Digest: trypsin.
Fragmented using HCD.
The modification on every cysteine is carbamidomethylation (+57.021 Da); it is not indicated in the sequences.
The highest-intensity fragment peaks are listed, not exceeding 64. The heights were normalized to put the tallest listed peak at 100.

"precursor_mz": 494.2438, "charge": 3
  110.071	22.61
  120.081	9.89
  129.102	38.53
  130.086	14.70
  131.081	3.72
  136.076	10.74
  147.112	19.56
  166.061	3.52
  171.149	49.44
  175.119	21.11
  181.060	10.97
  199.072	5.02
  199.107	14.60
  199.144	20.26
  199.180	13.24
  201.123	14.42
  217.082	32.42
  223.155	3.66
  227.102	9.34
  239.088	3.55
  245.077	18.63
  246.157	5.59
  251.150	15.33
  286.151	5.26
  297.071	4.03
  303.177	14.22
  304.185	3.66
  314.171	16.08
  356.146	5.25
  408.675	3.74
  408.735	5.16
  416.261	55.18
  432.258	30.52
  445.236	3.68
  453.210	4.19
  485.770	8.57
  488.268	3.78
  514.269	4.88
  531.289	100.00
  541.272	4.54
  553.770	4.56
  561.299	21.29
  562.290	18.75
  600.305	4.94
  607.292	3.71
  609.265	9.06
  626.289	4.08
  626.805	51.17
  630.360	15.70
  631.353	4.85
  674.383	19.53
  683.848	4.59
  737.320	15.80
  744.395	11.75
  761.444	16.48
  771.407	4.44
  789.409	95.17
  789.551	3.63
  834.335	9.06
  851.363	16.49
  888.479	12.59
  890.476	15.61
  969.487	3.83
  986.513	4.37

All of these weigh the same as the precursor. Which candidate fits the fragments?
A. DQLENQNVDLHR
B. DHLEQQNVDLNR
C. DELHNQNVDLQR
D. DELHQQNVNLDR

C, DELHNQNVDLQR.

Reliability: 0.99
Ions assigned: y1 = 175.119, y2 = 303.177, y3 = 416.261, y4 = 531.289, y5 = 630.360, y6 = 744.395, y8 = 986.513, y9(2+) = 562.290, b2 = 245.077, b5 = 609.265, b6 = 737.320, b7 = 851.363, y2-NH3 = 286.151, y4-NH3 = 514.269, y8-NH3 = 969.487, y9-NH3(2+) = 553.770, b7-NH3 = 834.335, a2 = 217.082, imm. H = 110.071